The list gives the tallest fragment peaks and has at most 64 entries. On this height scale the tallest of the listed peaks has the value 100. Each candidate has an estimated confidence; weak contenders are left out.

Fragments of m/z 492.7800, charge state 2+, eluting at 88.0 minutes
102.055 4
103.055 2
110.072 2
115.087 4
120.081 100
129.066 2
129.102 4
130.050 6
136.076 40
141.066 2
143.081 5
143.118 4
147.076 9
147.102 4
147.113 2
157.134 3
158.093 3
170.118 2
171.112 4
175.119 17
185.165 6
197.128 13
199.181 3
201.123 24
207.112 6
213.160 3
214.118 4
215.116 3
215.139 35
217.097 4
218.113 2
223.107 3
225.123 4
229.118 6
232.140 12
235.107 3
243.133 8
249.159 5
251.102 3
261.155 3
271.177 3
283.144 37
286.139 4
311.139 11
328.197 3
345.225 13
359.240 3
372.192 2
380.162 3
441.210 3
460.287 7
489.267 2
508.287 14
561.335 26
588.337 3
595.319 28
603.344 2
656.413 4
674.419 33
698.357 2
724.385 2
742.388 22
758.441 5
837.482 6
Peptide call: FYITTALR
Confidence: 0.99
Also possible: none
Monoisotopic mass: 983.5440 Da
Share of listed intensity explained: 56%
Bond coverage: 6 of 7
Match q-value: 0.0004
Source protein: AAA+ ATPase domain-containing protein (CHLRE_02g107050v5, A0A2K3E2P7)
Location: 3208-3215
Organism: Chlamydomonas reinhardtii
Neutral mass: 983.545 Da
Peak labels:
| m/z | ion |
|---|---|
| 120.081 | immonium F |
| 136.076 | immonium Y |
| 158.093 | y1-NH3 |
| 175.119 | y1 |
| 197.128 | int. IT-H2O |
| 215.139 | int. IT |
| 271.177 | y2-NH3 |
| 283.144 | a2 |
| 311.139 | b2 |
| 359.240 | y3 |
| 460.287 | y4 |
| 561.335 | y5 |
| 656.413 | y6-H2O |
| 674.419 | y6 |
| 837.482 | y7 |
Another precursor seems to contribute: ELFSYIGR, charge 2, m/z 492.76; its peaks: y2 232.140, b2 243.133, y3 345.225, y4 508.287, y5 595.319, y6 742.388

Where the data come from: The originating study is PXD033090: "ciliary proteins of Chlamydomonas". The sample was prepared from Chlamydomonas reinhardtii. The proteins were cleaved with trypsin. For these measurements the instrument was Q Exactive HF and fragmentation was done by HCD.